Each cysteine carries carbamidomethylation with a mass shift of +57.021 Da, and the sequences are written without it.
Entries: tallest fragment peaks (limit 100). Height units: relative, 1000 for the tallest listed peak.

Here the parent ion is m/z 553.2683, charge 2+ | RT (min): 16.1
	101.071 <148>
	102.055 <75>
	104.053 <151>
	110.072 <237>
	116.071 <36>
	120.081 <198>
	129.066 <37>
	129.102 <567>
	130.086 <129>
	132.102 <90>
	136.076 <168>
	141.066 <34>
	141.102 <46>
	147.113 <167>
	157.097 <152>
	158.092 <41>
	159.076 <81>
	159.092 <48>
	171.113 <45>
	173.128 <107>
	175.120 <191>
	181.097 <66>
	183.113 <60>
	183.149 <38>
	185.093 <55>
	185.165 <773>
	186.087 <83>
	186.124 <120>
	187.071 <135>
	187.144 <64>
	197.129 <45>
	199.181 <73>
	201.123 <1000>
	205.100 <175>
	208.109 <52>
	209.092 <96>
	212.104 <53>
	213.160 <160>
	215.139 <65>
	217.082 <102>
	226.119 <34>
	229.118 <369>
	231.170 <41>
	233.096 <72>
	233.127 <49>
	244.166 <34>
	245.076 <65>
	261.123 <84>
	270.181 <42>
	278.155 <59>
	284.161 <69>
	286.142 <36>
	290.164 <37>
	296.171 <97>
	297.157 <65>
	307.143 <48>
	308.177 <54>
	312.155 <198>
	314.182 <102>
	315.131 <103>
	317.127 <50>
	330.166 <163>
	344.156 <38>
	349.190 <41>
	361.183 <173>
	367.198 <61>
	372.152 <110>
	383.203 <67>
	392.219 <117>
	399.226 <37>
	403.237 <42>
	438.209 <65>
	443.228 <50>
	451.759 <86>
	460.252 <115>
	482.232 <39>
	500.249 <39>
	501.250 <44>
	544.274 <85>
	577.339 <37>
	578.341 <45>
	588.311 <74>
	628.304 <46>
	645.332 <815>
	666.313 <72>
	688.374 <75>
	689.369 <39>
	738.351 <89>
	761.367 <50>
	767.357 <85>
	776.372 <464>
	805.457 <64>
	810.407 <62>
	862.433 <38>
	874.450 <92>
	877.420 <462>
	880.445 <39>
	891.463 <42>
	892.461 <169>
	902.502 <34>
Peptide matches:
1) DLTMGQVGER [99%]
Modified residues: none | Formula: C44H76N14O17S | Monoisotopic mass: 1104.5234 Da | Matched intensity: 39% | Observed mass: 1104.522 Da
Labelled peaks:
mz,ion
101.071,immonium Q
102.055,immonium E
104.053,immonium M
158.092,y(1)-NH3
175.120,y(1)
201.123,a(2)
229.118,b(2)
286.142,y(5)-NH3^2
312.155,b(3)-H2O
317.127,int MGQ
330.166,b(3)
344.156,y(3)-NH3
361.183,y(3)
443.228,y(4)-NH3
460.252,y(4)
588.311,y(5)
628.304,y(6)-NH3
645.332,y(6)
776.372,y(7)
877.420,y(8)

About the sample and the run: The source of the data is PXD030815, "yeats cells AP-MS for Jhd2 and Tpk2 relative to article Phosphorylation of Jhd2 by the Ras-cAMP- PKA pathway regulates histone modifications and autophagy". Sample origin: Saccharomyces cerevisiae. Sample conditions: material: affinity-purified protein complexes from cell lysate; medium: YPD rich medium; time: grown to OD600 1.0; extract: anti-FLAG or IgG bead affinity purification, on-bead trypsin digest. Digestion enzyme: trypsin. Note that the data were acquired on Q Exactive HF with HCD fragmentation.